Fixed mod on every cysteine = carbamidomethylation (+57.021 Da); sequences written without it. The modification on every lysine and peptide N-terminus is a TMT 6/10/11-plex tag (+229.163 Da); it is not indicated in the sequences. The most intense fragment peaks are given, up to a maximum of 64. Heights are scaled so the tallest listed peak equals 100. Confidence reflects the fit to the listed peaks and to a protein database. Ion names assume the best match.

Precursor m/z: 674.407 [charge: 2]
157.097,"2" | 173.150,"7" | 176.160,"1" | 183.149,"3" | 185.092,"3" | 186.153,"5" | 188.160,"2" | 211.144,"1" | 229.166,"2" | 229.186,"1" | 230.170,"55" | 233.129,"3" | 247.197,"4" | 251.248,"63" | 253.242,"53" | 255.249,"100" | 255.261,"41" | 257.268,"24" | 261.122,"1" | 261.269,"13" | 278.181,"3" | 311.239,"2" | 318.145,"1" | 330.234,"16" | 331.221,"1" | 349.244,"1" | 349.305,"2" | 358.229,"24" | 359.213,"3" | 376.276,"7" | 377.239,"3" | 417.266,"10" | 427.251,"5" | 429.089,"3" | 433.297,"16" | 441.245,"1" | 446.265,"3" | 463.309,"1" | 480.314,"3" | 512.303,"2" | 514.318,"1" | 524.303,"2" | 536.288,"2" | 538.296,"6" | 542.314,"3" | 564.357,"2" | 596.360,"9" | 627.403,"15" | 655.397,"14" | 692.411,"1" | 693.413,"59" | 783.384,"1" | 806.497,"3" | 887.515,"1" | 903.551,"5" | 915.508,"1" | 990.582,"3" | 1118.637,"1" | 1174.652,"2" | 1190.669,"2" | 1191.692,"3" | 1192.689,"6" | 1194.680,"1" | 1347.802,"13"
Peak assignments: {"376.276": "y1 +K", "433.297": "y2 +G", "596.360": "y3 +Y", "693.413": "y4 +P", "806.497": "y5 +I", "903.551": "y6 +P", "990.582": "y7 +S", "358.229": "b1 +Q", "542.314": "b3 +SP", "655.397": "b4 +I", "915.508": "b6 +PY", "427.251": "b2-18", "524.303": "b3-18", "330.234": "a1", "417.266": "a2", "514.318": "a3", "627.403": "a4", "887.515": "a6", "1347.802": "precursor", "318.145": "int(PYG)", "230.170": "tag ion"}
Sequence: QSPIPYGK
Confidence: 99%
Calculated monoisotopic mass: 1346.7964 Da; Bonds covered: 7 of 7; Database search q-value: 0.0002; Protein: Kynurenine 3-monooxygenase (KMO, A0A3Q2CHD3); Organism: Cyprinodon variegatus; Measured neutral mass: 1346.799 Da; Order not fixed by the main ion series: none

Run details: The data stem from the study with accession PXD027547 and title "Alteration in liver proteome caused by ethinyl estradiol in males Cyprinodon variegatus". Organism of origin: Cyprinodon variegatus. Recorded for this sample: run type: fraction series; material: liver; sex: male; TMT mix: 5 ethinyl estradiol 100 ng/L pools and 5 solvent control (DMSO) pools; time: 7 days exposure. Protein digestion was performed with trypsin. Instrument = LTQ Orbitrap Elite.